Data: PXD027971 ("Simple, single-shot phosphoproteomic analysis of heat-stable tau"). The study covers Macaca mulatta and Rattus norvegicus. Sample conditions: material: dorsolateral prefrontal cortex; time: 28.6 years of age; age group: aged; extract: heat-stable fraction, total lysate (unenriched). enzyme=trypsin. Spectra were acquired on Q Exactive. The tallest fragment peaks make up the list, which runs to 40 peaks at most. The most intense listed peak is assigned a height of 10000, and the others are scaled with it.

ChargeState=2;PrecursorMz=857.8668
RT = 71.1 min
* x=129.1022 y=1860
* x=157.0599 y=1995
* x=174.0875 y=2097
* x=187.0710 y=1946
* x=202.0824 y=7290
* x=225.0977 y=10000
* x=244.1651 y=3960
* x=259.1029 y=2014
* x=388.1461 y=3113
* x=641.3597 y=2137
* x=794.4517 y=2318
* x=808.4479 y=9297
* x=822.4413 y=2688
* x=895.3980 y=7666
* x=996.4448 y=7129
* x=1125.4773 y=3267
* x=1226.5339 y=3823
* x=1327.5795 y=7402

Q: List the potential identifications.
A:
#1 NSGETTETSDGMNFPK (high, 99%)

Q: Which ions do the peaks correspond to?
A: y8 at 895.3980, y12 at 1327.5795, b2 at 202.0824, y9 at 996.4448, y2 at 244.1651, y11 at 1226.5339, y10 at 1125.4773, b4 at 388.1461, a2 at 174.0875, b3 at 259.1029, int GE at 187.0710, y1-18 at 129.1022

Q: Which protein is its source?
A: Protein prune homolog 2 (PRUNE2, A0A1D5QMC1, Macaca mulatta), residues 1438 to 1453 (shared; other genes: 1).

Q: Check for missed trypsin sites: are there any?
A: Missed sites: 0.

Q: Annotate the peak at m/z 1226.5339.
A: The peak at m/z 1226.5339 comes from y11, that is, the last 11 residues (TETSDGMNFPK), charge 1+.

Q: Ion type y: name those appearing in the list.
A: y2, y8, y9, y10, y11 and y12.